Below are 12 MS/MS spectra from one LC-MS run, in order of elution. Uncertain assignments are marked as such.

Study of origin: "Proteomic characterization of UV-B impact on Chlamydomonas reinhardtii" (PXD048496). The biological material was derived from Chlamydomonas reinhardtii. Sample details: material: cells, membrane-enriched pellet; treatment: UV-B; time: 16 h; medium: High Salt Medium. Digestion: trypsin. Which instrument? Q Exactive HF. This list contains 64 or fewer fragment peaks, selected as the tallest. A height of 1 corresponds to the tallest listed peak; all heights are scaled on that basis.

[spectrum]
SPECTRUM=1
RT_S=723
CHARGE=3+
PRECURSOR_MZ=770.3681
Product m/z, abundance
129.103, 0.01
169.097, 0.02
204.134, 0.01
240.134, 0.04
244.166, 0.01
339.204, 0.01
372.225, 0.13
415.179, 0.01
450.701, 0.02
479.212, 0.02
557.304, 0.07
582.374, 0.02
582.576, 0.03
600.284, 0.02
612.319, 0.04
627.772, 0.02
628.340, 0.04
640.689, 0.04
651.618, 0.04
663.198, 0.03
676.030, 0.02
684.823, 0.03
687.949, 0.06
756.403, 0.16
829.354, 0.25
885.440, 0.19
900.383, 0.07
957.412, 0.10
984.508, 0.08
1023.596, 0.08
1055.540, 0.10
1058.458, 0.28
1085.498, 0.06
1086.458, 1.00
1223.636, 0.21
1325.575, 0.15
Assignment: RGGGGASGGGDAGEPAAVEGAAGQPAGK [90%]
Fragment ions: 129.103 is y1-H2O, 169.097 is internal PA, 204.134 is y2, 240.134 is internal PAA, 339.204 is internal PAAV, 372.225 is y4, 415.179 is b11++, 450.701 is b12++, 479.212 is b13++, 557.304 is y6, 600.284 is b8, 612.319 is y14++, 627.772 is b16++, 628.340 is y7, 756.403 is y9, 829.354 is b11, 885.440 is y10, 900.383 is b12, 957.412 is b13, 984.508 is y11, 1055.540 is y12, 1058.458 is a14, 1086.458 is b14, 1223.636 is y14, 1325.575 is b17

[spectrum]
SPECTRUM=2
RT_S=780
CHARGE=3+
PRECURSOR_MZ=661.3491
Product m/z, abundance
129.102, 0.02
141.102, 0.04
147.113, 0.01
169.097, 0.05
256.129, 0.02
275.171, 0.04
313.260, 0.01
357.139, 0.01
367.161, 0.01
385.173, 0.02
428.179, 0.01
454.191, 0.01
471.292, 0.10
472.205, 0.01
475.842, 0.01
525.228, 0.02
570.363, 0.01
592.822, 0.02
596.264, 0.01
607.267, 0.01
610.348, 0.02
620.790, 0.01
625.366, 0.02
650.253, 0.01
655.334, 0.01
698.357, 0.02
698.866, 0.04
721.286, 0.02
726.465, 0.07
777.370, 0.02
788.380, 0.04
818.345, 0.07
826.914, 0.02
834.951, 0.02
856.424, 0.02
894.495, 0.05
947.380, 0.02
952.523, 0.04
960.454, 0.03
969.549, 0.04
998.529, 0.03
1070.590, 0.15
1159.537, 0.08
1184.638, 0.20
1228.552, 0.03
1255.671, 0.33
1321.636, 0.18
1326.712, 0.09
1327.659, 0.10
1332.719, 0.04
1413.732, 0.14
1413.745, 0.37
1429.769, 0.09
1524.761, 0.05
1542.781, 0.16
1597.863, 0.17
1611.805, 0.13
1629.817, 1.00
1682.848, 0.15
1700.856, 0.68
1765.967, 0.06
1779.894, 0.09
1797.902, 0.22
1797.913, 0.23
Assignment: LAPASESAANTQDRVPVGAK [99%]
Fragment ions: 129.102 is y1-H2O, 141.102 is internal AP-CO, 147.113 is y1, 169.097 is internal AP, 256.129 is internal PAS, 275.171 is y3, 385.173 is internal PASE, 471.292 is y5, 472.205 is internal PASES, 570.363 is y6, 592.822 is y11++, 698.866 is y14-NH3++, 726.465 is y7, 952.523 is y9-NH3, 969.549 is y9, 1070.590 is y10, 1184.638 is y11, 1255.671 is y12, 1326.712 is y13, 1413.745 is y14, 1542.781 is y15, 1611.805 is y16-H2O, 1629.817 is y16, 1682.848 is y17-H2O, 1700.856 is y17, 1779.894 is y18-H2O, 1797.913 is y18

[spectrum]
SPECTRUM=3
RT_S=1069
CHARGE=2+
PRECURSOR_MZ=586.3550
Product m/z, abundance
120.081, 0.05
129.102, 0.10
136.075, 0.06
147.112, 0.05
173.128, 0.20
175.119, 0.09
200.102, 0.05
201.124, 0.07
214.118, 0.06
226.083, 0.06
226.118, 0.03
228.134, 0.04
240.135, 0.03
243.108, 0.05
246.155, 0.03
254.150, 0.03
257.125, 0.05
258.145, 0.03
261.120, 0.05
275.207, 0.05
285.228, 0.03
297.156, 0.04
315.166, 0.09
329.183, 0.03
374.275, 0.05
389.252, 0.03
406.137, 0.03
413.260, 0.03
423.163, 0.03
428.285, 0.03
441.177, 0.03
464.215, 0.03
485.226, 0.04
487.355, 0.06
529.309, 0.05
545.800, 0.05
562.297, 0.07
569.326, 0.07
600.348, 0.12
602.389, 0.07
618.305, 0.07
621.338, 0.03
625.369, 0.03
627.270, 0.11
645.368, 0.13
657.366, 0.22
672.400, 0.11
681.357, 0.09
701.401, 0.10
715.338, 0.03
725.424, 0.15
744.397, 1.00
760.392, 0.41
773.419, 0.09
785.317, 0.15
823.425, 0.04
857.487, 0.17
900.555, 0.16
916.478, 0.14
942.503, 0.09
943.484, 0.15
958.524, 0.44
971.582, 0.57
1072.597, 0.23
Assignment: SIAGQIDIVKK [99%]
Fragment ions: 129.102 is y1-H2O, 147.112 is y1, 173.128 is a2, 201.124 is b2, 254.150 is b3-H2O, 257.125 is internal AGQ, 275.207 is y2, 329.183 is b4, 374.275 is y3, 413.260 is y7-H2O++, 487.355 is y4, 602.389 is y5, 900.555 is y8, 971.582 is y9
Probably mixed in: VNTISAGPLGSR (2+), giving 175.119 is y1, 214.118 is b2, 315.166 is b3, 529.309 is y5, 657.366 is y7, 744.397 is y8, 857.487 is y9, 958.524 is y10

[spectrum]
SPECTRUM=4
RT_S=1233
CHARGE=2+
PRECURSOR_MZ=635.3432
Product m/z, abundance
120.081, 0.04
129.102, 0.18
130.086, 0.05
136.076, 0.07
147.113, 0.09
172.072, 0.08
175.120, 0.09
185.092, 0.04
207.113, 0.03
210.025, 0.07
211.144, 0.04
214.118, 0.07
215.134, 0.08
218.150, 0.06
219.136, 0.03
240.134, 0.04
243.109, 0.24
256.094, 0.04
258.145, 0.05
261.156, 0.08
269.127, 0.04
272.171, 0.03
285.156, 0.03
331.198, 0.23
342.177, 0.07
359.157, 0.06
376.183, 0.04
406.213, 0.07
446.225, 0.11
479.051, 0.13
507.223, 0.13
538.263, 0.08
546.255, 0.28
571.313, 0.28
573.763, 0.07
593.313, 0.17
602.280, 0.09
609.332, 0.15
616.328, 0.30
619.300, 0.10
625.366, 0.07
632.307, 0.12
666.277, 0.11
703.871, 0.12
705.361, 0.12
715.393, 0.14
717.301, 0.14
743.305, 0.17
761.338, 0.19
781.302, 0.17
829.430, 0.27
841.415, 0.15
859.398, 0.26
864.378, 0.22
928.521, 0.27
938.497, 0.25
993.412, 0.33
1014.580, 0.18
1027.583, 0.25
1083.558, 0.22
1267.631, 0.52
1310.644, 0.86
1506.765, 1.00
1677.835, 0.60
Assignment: NGAVVNVGIDPSK [99%]
Fragment ions: 129.102 is y1-H2O, 130.086 is y1-NH3, 147.113 is y1, 172.072 is b2, 243.109 is b3, 331.198 is y3, 342.177 is b4, 446.225 is y4, 538.263 is b6-NH3, 616.328 is y6, 715.393 is y7, 1027.583 is y10

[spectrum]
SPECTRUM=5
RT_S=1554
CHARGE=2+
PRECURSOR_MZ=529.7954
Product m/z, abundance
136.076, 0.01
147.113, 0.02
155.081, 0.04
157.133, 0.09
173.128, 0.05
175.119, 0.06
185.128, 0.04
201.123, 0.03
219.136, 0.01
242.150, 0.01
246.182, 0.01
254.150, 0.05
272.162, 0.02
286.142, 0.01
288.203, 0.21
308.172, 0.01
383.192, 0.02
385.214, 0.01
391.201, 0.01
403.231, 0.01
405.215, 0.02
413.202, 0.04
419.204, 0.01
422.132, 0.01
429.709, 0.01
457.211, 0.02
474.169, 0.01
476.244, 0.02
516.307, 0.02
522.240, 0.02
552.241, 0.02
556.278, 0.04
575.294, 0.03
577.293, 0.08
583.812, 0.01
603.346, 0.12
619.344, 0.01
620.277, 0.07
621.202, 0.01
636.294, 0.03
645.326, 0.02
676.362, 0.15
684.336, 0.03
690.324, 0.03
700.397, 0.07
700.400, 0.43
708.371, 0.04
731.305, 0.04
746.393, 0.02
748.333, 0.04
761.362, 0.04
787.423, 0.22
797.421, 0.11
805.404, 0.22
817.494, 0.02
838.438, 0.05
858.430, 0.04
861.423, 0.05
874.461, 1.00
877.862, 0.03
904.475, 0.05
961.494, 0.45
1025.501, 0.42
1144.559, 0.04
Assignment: ALSSPSLDIR [99%]
Fragment ions: 157.133 is a2, 173.128 is internal LS-CO, 175.119 is y1, 185.128 is b2, 201.123 is internal LS, 254.150 is b3-H2O, 272.162 is b3, 288.203 is y2, 385.214 is y3-H2O, 403.231 is y3, 413.202 is internal PSLD, 516.307 is y4, 603.346 is y5, 700.400 is y6, 787.423 is y7, 874.461 is y8

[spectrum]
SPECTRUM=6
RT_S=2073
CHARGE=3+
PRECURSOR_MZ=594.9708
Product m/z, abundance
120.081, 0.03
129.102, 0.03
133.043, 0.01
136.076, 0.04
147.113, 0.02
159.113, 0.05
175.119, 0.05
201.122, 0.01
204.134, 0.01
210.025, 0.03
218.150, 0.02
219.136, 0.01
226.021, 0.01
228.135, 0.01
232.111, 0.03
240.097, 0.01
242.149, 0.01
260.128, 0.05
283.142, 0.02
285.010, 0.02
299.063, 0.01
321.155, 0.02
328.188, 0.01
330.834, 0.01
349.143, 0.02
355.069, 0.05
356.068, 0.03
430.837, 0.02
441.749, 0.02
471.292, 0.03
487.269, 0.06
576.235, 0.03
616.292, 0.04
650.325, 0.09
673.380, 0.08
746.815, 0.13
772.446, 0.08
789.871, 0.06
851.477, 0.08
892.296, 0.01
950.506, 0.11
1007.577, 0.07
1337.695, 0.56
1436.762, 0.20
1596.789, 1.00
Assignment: SVC[Carbamidomethyl]VSQDRPGFLVYR [90%]
Fragment ions: 120.081 is imm. F, 133.043 is imm. C(cam), 136.076 is imm. Y, 159.113 is a2, 175.119 is y1, 321.155 is y2-NH3, 851.477 is y7, 1007.577 is y8, 1337.695 is y11, 1436.762 is y12, 1596.789 is y13

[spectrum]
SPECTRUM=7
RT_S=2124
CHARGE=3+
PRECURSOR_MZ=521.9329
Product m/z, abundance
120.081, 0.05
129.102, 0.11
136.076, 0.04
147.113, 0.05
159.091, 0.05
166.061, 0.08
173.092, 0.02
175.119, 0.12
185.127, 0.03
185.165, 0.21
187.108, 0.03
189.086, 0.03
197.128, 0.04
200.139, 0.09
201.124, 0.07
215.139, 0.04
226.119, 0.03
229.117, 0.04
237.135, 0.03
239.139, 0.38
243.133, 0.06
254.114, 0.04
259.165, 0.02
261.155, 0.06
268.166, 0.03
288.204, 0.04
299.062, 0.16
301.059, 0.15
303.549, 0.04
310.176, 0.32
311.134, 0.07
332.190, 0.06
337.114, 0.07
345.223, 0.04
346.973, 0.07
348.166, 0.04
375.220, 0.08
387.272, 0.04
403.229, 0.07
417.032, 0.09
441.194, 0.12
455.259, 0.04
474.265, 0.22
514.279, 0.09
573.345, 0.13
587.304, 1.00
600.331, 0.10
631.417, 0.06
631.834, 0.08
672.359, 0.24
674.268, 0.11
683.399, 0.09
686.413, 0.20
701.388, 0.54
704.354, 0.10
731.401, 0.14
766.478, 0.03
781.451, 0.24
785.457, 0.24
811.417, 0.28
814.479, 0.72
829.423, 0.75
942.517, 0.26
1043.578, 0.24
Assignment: ATEWM[Oxidation]DKLVAAAGGK [90%]
Fragment ions: 129.102 is y1-H2O, 147.113 is y1, 159.091 is imm. W, 173.092 is b2, 187.108 is y2-NH3, 261.155 is y3, 332.190 is y4, 403.229 is y5, 474.265 is y6, 573.345 is y7, 631.834 is y12++, 686.413 is y8
Probably mixed in: VLELPDVEK (2+), giving 375.220 is y3, 587.304 is y5, 829.423 is y7, 942.517 is y8

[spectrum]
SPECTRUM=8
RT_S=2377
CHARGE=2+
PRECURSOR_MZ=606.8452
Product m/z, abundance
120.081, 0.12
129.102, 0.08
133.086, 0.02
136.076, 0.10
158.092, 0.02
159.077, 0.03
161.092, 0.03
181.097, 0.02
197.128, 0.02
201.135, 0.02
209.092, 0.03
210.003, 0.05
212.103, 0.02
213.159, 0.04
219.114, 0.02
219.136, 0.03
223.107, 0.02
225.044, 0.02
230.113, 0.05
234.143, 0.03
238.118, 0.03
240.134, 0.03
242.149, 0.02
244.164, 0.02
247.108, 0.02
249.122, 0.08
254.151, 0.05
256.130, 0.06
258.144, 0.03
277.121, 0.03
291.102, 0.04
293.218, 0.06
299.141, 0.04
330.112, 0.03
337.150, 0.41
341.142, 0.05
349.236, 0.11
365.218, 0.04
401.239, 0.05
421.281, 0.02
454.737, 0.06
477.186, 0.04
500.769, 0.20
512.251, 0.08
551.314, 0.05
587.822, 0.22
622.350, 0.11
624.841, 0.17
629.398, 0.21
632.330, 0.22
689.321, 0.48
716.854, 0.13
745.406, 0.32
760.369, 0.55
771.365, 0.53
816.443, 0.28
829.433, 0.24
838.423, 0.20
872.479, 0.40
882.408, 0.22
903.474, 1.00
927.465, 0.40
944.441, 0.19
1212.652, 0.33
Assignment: LVPSALGDALEK [90%]
Fragment ions: 129.102 is y1-H2O, 213.159 is b2, 238.118 is internal PSA-H2O, 242.149 is internal ALG, 256.130 is internal PSA, 258.144 is y2-H2O, 500.769 is y10++, 632.330 is y6, 745.406 is y7, 816.443 is y8, 903.474 is y9

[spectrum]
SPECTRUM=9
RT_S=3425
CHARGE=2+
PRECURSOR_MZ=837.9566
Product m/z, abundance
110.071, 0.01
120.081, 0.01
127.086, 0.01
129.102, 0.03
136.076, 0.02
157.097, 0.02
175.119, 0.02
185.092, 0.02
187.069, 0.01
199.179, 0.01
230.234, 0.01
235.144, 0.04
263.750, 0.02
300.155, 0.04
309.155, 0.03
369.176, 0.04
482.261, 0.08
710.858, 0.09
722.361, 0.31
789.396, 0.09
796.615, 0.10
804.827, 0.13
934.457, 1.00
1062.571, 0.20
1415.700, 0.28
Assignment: EGIISLKPDTFEGLR [90%]
Fragment ions: 120.081 is imm. F, 175.119 is y1, 187.069 is b2, 300.155 is b3, 482.261 is b5-H2O, 934.457 is y8, 1062.571 is y9

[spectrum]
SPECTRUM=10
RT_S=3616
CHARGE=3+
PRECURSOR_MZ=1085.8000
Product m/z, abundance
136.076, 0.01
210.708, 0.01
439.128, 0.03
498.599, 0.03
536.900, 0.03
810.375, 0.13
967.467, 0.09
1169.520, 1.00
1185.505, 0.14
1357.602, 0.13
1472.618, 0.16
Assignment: ALASHIC[Carbamidomethyl]VDC[Carbamidomethyl]GYIYC[Carbamidomethyl]DSTPFDDTAANYR [60%]
Fragment ions: 136.076 is imm. Y, 439.128 is internal YC[Carbamidomethyl]D, 810.375 is y7, 967.467 is b9, 1169.520 is y10, 1357.602 is y12, 1472.618 is y13

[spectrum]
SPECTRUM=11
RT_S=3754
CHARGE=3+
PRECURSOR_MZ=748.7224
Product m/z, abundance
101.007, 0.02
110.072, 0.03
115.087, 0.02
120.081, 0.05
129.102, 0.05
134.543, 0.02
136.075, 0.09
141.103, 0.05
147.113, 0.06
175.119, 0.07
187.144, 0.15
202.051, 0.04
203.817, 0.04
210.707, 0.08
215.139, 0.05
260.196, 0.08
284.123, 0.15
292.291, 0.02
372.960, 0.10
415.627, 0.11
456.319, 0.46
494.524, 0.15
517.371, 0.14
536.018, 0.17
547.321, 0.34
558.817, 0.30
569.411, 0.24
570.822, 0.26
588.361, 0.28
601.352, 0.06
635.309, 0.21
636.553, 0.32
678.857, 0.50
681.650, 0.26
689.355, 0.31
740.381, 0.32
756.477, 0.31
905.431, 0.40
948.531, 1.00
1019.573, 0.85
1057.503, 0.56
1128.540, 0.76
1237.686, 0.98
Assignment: SLYEAHLEGGAPADTYLPVLK [90%]
Fragment ions: 110.072 is imm. H, 129.102 is y1-H2O, 136.075 is imm. Y, 147.113 is y1, 260.196 is y2, 284.123 is internal PAD, 456.319 is y4, 558.817 is y10++, 569.411 is y5, 948.531 is y8, 1019.573 is y9, 1057.503 is b10, 1128.540 is b11

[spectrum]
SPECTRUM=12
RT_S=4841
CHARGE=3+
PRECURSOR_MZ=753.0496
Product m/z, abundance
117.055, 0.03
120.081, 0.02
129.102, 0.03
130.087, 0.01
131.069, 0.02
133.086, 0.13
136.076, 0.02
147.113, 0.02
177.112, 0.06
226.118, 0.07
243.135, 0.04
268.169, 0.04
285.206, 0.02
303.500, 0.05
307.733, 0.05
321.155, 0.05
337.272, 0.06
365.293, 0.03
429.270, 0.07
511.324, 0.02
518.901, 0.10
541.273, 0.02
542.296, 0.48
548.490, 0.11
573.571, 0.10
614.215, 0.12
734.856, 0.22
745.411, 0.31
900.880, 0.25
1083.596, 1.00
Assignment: ELAGC[Carbamidomethyl]DNITISPQLLDELQK [60%]
Fragment ions: 129.102 is y1-H2O, 130.087 is y1-NH3, 147.113 is y1, 226.118 is internal PQ, 243.135 is b2, 745.411 is y6